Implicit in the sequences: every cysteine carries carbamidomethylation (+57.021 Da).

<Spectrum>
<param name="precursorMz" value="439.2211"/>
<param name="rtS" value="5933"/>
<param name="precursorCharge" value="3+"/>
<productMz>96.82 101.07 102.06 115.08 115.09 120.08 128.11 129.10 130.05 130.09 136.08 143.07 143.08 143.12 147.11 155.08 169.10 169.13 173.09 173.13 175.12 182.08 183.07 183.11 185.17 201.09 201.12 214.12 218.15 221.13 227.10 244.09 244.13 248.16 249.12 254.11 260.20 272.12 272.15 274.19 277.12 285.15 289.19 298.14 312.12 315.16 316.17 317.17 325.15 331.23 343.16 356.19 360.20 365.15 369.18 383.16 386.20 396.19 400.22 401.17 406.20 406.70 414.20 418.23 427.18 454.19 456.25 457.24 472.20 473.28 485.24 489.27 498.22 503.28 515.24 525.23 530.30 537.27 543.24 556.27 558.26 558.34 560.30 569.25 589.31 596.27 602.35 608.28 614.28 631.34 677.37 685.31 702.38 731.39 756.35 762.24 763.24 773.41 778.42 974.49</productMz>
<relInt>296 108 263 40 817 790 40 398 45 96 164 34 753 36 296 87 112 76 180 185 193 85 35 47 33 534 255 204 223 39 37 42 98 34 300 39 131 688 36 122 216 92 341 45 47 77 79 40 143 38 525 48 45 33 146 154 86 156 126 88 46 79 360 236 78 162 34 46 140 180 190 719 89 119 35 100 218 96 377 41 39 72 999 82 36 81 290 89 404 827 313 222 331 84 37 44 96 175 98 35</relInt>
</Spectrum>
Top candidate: AAAEAEAAAAAEAAK
Match confidence: high, 99%
Modified residues: none | Precursor mass error: -0.1 ppm | Intensity explained: 63% | Residues whose order the peaks leave open: none
Labelled peaks: y6 = 560.30, y7 = 631.34, a2 = 115.09, b2 = 143.08, y5 = 489.27, internal-AAE = 272.12, internal-AE = 201.09, b4 = 343.16, b7 = 614.28, y1-H2O = 129.10, b6 = 543.24, b5 = 414.20, y3 = 289.19, y8 = 702.38, y1 = 147.11, imm E = 102.06, y2-NH3 = 201.12, y4 = 418.23, y2 = 218.15, b8 = 685.31, b3 = 214.12, internal-AE-CO = 173.09, y9 = 773.41, b5-H2O = 396.19, b4-H2O = 325.15, y4-H2O = 400.22, b6-H2O = 525.23, y1-NH3 = 130.09, internal-AAAA = 285.15, internal-AEAE = 401.17, a5 = 386.20, b7-H2O = 596.27, y7²⁺ = 316.17, a4 = 315.16, internal-AAE-H2O = 254.11, b9 = 756.35, a6 = 515.24, internal-AE-H2O = 183.07

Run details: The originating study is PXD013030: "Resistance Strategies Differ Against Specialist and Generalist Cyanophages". Digestion protease: trypsin. Instrument: Q Exactive (fragmentation by HCD).